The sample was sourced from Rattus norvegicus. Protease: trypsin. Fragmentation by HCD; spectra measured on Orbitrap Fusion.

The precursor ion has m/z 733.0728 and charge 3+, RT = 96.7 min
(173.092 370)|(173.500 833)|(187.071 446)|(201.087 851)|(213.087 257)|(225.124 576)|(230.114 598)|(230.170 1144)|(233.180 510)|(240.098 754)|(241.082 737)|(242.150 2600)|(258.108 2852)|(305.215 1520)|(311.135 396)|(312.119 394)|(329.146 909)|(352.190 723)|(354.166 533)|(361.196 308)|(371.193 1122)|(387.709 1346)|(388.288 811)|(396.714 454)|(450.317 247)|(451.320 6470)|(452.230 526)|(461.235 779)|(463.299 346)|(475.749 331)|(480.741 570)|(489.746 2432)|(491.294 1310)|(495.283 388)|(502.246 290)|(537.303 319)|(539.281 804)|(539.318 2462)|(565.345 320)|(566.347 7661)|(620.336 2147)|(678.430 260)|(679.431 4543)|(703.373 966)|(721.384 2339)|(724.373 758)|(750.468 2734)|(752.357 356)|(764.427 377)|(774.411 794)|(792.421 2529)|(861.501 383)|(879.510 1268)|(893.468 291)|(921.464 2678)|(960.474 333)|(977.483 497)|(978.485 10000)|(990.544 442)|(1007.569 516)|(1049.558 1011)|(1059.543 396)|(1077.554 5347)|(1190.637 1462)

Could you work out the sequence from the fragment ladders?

The precursor sits at m/z 733.0728 with charge 3+, so the neutral mass is 2196.197 Da.

y series, C-terminal residue first, counted from water plus a proton (19.018):
y1 451.320: +432.302 = K(+304.21)
y2 566.347: +115.027 = D
y3 679.431: +113.084 = L/I
y4 750.468: +71.037 = A
y5 879.510: +129.042 = E
y6 1007.569: +128.059 = Q
From the last y ion up to MH+: 1189.63 = a gap, left open

The b-ion series, read from the N-terminus, with a start of 1.007 (one proton):
b1 491.294: +490.287 = W with the terminal +304.21
b2 620.336: +129.042 = E
b3 721.384: +101.048 = T
b4 792.421: +71.037 = A
b5 921.464: +129.043 = E
b6 978.485: +57.021 = G
b7 1077.554: +99.069 = V
b8 1190.637: +113.083 = L/I

The peptide assignment is (tmtpro)-WETAEGVLQEALDK(tmtpro), for which the calculated mass is 2196.192 Da. Note that the steps do not separate L from I.

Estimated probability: 0.99
Peak annotations: 173.092 internal-TA | 187.071 internal-EG | 201.087 internal-AE | 230.114 internal-QE-CO | 240.098 internal-QE-H2O | 242.150 internal-LQ | 258.108 internal-QE | 305.215 whole tag | 311.135 internal-QEA-H2O | 329.146 internal-QEA | 371.193 internal-LQE | 451.320 y1 | 463.299 a1 | 491.294 b1 | 495.283 y6-H2O++ | 566.347 y2 | 620.336 b2 | 679.431 y3 | 703.373 b3-H2O | 721.384 b3 | 750.468 y4 | 764.427 a4 | 774.411 b4-H2O | 792.421 b4 | 861.501 y5-H2O | 879.510 y5 | 893.468 a5 | 921.464 b5 | 960.474 b6-H2O | 978.485 b6 | 990.544 y6-NH3 | 1007.569 y6 | 1049.558 a7 | 1059.543 b7-H2O | 1077.554 b7 | 1190.637 b8